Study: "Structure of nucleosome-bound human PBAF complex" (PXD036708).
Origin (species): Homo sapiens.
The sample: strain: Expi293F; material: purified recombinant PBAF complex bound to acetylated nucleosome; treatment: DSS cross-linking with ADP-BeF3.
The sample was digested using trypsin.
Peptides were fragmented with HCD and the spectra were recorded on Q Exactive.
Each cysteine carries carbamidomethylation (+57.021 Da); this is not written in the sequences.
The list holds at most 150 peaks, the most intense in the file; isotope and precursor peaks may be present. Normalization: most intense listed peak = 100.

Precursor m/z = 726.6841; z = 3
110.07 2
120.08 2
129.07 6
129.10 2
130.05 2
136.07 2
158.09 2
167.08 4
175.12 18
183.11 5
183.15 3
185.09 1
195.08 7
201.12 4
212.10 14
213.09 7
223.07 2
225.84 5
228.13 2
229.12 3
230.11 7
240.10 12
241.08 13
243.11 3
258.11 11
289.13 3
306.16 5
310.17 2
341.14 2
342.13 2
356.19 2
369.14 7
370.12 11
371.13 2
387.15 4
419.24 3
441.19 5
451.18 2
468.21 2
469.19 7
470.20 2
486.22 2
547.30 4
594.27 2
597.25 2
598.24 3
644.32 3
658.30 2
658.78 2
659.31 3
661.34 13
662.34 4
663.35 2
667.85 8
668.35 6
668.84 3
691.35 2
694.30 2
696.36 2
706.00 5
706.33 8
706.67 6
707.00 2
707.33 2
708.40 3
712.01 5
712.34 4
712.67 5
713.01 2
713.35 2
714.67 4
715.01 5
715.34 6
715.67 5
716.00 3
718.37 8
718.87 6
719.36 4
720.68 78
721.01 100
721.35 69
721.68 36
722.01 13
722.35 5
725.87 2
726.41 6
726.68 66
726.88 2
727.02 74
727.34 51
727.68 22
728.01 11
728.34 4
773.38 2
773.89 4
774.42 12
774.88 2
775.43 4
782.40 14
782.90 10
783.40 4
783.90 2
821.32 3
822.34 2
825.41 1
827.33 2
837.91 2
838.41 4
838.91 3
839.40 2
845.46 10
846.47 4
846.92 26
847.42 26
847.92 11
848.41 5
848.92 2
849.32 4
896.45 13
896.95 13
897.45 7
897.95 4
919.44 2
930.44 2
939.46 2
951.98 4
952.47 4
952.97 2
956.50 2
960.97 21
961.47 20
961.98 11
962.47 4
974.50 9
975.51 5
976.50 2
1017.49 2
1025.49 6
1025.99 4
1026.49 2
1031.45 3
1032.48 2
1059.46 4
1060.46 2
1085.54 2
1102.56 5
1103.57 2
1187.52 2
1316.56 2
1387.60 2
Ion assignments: no assignments
Top candidate: not identified
Precursor neutral mass: 2177.030 Da